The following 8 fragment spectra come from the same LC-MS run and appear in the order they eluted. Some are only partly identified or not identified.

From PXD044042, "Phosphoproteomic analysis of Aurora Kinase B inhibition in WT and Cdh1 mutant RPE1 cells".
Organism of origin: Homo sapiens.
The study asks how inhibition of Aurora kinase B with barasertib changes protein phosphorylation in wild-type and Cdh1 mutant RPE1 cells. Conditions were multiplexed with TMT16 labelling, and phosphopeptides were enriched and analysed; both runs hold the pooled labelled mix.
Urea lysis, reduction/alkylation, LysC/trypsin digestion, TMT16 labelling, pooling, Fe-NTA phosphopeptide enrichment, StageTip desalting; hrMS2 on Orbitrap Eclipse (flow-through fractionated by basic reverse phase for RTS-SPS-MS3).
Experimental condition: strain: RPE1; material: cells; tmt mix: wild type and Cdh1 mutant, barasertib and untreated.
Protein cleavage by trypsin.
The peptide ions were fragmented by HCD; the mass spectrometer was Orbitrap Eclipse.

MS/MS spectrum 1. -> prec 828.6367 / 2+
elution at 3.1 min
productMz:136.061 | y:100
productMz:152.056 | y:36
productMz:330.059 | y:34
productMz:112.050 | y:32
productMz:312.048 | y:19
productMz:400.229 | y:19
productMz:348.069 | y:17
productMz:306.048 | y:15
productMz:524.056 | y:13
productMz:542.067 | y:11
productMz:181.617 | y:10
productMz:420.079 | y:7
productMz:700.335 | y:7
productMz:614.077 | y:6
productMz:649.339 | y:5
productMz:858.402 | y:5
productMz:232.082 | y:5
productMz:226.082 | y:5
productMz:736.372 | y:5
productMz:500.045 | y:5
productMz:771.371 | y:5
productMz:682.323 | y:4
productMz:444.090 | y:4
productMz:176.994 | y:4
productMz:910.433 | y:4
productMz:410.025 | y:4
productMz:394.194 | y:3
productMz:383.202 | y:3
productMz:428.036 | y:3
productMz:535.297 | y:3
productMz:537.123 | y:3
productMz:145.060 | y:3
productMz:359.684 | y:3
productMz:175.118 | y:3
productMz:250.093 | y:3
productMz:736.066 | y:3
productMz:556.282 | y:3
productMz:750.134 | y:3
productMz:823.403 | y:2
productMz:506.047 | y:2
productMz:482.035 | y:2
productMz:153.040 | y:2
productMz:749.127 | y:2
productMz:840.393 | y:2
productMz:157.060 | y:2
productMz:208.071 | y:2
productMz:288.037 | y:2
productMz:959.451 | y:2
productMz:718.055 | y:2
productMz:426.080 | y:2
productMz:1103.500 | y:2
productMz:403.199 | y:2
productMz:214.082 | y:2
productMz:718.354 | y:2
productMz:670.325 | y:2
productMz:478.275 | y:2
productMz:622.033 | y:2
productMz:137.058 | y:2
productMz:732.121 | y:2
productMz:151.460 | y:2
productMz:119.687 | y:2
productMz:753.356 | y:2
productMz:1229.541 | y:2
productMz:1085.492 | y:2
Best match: unknown

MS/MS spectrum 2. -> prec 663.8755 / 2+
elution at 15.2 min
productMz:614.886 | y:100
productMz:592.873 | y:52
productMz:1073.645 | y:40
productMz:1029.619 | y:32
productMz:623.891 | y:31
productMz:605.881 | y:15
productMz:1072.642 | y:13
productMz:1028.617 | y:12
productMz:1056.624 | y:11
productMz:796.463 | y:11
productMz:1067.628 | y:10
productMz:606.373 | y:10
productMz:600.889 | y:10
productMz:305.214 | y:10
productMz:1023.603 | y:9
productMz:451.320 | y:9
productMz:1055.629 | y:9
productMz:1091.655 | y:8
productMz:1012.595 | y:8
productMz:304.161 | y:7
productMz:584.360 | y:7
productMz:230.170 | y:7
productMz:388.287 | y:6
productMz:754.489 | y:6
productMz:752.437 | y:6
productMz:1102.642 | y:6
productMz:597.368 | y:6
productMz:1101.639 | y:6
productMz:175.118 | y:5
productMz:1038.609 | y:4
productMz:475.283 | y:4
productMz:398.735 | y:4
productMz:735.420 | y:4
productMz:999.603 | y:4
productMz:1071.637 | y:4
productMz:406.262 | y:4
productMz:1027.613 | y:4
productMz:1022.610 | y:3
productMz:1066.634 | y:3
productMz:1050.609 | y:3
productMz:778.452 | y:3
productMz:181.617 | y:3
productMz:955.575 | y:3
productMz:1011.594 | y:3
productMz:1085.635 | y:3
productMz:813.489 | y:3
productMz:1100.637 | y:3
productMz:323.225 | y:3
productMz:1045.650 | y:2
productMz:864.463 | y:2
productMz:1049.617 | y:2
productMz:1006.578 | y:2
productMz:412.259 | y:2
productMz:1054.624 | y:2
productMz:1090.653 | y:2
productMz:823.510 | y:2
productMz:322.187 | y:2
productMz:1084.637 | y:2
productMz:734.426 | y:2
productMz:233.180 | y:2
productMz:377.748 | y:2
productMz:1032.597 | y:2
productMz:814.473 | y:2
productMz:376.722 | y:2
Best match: [TMTpro]-LSYQARER (speculative)
Labelled peaks:
y1 175.118
y2 304.161
b4 796.463
b6 1023.603
b4-H2O 778.452
b6-NH3 1006.578
tag ion 305.214

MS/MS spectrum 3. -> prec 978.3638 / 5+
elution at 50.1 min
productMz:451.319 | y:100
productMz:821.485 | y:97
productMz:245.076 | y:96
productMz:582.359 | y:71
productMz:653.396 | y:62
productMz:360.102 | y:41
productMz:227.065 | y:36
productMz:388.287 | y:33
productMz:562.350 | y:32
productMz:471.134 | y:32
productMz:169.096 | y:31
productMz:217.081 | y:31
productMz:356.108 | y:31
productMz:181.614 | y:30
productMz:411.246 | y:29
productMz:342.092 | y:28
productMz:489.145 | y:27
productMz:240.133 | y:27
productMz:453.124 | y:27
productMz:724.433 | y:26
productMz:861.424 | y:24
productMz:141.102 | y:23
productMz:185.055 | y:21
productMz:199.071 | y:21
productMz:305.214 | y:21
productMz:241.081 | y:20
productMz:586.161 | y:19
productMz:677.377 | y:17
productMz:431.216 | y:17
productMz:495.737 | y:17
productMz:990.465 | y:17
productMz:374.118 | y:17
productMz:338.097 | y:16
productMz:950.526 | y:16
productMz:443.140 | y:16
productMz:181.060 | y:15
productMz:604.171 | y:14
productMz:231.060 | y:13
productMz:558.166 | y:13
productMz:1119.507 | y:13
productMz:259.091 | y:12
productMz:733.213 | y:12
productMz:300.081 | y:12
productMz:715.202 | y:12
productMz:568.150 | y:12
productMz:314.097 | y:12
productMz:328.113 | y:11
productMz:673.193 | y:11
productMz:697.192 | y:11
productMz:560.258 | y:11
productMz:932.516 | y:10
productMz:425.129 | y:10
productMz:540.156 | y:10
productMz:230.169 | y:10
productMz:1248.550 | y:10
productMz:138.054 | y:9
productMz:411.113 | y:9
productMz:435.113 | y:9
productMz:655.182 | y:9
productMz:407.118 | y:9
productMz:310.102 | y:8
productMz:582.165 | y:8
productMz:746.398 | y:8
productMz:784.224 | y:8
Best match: unknown

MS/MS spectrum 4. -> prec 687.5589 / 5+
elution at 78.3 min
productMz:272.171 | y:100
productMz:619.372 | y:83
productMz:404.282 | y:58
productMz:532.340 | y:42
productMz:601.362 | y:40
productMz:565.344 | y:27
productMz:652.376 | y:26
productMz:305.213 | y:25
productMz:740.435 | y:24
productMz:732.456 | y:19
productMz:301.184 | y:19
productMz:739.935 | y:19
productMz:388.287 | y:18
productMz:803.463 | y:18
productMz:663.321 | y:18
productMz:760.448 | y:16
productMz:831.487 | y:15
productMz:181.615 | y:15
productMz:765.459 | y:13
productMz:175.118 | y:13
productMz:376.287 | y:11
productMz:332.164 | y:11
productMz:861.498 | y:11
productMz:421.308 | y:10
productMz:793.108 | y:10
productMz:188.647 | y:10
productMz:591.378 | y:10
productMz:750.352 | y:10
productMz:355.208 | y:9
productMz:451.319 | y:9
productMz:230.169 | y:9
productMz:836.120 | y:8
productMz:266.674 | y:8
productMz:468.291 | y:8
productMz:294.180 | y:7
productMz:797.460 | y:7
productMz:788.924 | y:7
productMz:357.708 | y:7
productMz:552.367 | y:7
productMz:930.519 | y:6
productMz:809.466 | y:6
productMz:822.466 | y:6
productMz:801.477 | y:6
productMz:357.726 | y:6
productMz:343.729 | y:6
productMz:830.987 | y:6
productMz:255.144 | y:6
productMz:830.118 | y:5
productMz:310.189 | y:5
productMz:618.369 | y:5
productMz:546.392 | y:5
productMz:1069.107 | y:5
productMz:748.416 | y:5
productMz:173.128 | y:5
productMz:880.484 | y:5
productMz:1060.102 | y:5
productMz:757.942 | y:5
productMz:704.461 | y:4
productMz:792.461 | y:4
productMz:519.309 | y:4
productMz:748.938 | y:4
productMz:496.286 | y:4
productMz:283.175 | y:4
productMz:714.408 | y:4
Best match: no peptide assigned

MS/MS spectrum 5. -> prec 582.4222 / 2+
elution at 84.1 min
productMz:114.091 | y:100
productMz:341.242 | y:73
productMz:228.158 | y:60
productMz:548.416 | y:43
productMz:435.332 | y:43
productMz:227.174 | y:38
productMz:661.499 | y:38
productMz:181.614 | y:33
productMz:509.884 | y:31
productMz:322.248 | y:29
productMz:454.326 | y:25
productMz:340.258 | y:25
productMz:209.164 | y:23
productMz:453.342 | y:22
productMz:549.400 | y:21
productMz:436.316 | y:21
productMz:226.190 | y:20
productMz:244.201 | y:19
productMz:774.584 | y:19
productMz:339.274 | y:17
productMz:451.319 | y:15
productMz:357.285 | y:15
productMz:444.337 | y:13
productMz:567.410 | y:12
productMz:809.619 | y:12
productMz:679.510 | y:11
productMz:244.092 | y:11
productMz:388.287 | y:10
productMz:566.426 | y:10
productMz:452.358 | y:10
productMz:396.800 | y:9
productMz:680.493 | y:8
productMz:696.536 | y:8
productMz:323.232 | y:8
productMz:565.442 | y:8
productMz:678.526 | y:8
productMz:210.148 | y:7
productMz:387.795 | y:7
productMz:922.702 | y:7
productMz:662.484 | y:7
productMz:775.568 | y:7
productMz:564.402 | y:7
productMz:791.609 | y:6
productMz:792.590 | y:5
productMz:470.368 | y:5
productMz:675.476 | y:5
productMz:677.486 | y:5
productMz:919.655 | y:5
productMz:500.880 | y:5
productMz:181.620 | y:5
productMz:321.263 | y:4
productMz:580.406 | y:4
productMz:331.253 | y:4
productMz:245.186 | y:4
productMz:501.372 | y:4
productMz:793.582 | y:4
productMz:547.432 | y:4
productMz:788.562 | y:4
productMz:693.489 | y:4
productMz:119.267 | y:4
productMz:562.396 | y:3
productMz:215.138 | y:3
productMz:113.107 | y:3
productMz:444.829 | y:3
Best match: unassigned

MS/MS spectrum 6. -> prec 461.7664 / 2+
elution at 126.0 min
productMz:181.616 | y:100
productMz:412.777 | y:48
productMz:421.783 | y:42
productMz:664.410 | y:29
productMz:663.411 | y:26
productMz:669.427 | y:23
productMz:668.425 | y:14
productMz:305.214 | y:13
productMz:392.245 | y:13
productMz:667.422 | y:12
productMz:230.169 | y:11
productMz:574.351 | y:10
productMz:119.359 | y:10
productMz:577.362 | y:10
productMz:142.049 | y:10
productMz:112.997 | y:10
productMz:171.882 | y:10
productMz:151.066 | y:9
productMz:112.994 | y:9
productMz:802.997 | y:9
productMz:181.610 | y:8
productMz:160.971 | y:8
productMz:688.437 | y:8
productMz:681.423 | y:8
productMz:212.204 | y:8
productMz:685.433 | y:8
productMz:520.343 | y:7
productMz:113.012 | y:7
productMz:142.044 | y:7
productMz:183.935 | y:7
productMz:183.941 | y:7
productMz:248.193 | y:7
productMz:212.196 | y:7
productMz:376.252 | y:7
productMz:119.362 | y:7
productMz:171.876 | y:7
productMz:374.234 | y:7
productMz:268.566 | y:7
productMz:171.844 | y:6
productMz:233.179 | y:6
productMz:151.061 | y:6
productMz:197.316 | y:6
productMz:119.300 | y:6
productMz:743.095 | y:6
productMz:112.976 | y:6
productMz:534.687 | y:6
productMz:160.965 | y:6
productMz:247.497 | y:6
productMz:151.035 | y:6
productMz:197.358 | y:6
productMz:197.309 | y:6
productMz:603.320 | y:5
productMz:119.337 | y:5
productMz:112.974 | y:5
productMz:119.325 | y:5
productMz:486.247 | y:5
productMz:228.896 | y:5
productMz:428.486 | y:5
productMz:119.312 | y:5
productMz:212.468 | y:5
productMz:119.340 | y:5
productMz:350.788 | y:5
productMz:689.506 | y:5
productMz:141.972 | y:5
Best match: unassigned

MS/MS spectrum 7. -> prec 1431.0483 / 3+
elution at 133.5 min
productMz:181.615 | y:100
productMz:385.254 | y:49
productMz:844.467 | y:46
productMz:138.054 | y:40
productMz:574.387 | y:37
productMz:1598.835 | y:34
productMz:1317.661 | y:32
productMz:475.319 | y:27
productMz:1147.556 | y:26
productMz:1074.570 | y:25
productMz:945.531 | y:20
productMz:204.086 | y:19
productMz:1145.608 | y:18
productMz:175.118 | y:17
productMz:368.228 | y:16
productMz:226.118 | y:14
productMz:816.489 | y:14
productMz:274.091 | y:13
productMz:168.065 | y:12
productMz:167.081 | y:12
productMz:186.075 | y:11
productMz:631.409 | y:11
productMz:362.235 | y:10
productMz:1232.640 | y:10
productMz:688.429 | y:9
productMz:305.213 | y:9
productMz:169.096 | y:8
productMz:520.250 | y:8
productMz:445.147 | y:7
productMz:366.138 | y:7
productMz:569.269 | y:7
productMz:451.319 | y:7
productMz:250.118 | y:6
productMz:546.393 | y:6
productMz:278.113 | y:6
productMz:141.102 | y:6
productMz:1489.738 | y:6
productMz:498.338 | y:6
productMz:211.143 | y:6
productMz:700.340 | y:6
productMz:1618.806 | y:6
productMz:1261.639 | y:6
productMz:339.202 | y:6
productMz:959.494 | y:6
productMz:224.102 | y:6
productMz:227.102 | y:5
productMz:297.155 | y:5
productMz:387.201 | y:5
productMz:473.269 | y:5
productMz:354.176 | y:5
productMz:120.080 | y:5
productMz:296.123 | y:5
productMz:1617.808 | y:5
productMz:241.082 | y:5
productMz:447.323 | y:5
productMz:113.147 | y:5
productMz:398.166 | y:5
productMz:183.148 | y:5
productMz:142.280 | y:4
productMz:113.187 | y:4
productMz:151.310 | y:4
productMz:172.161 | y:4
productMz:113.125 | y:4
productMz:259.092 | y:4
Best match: [TMTpro]-GLVGGQEEASQEAGLPAGAGPS[Phospho]PTFPALGIGMDSC[Carbamidomethyl]VIPLR (fair); else [TMTpro]-GLVGGQEEASQEAGLPAGAGPSPT[Phospho]FPALGIGMDSC[Carbamidomethyl]VIPLR (speculative)
Labelled peaks, assuming the first:
y1 175.118
y3 385.254
y4 498.338
y7 844.467
y8 959.494
y10 1147.556
y12 1317.661
y15 1598.835
b1 362.235
b2 475.319
b3 574.387
b4 631.409
b5 688.429
b6 816.489
b7 945.531
b8 1074.570
b9 1145.608
b10 1232.640
b12 1489.738
b14 1617.808
y3-NH3 368.228
a2 447.323
a3 546.393
internal-PA-CO 141.102
internal-PA 169.096
internal-LP-CO 183.148
internal-LP 211.143
internal-PAG 226.118
internal-EE-H2O 241.082
internal-EE 259.092
internal-PAGA 297.155
internal-AGLP 339.202
internal-PAGAG 354.176
imm. F 120.080
tag ion 305.213
b14 M+1 1618.806

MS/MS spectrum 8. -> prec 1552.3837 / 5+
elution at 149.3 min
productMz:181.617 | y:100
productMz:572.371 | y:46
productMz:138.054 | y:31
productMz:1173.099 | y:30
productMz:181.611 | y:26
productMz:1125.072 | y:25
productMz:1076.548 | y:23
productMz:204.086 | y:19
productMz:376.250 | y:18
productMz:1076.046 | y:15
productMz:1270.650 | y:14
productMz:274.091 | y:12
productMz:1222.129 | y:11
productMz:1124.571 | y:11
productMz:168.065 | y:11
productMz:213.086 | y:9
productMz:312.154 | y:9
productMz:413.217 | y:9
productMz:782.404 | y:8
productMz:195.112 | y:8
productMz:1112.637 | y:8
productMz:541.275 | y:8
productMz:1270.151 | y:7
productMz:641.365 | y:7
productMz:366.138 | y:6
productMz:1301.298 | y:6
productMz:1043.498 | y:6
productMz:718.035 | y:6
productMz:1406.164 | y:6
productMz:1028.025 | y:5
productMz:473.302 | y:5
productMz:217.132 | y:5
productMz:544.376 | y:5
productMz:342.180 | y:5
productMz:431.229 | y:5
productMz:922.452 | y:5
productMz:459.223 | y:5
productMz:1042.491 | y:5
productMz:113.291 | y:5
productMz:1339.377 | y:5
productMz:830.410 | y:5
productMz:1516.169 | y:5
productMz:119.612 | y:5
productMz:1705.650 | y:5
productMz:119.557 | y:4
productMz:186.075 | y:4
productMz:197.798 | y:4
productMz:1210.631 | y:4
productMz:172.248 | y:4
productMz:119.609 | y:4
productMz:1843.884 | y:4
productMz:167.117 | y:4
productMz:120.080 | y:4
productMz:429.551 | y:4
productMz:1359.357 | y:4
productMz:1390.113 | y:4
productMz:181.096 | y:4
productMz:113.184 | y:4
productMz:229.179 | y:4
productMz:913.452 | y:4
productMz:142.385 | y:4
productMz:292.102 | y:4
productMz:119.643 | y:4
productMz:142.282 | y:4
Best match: none found